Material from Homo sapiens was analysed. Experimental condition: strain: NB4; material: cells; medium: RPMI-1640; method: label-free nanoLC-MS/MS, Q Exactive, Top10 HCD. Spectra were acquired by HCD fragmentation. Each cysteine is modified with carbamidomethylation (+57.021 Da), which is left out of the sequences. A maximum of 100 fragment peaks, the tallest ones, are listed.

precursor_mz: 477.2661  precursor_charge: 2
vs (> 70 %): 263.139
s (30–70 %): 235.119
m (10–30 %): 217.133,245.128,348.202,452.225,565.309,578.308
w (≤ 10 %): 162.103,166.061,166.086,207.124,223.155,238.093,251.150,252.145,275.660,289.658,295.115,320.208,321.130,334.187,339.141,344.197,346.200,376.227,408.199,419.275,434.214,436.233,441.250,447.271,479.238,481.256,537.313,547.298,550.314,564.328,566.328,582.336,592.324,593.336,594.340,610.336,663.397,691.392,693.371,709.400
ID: PFVPHIPF
Est. probability: 0.98
Alternative assignments: n/a
Modified residues: none
Mass error: +0.6 ppm
Protein: Interleukin enhancer-binding factor 2 (ILF2, Q12905)
Location: 25-32
Taxon: Homo sapiens
Precursor neutral mass: 952.518 Da
Order not shown by the fragments: P1-F2
Peak annotations: y(1) at 166.086; y(2) at 263.139; y(3) at 376.227; y(5) at 610.336; y(6) at 709.400; b(2) at 245.128; b(3) at 344.197; b(4) at 441.250; b(5) at 578.308; b(5)^2 at 289.658; b(6) at 691.392; b(6)^2 at 346.200; a(2) at 217.133; a(5) at 550.314; a(6) at 663.397; internal PH-CO at 207.124; internal HI-CO at 223.155; internal PH at 235.119; internal HI at 251.150; internal VPH at 334.187; internal PHI at 348.202; internal VPHI at 447.271; internal FVPH at 481.256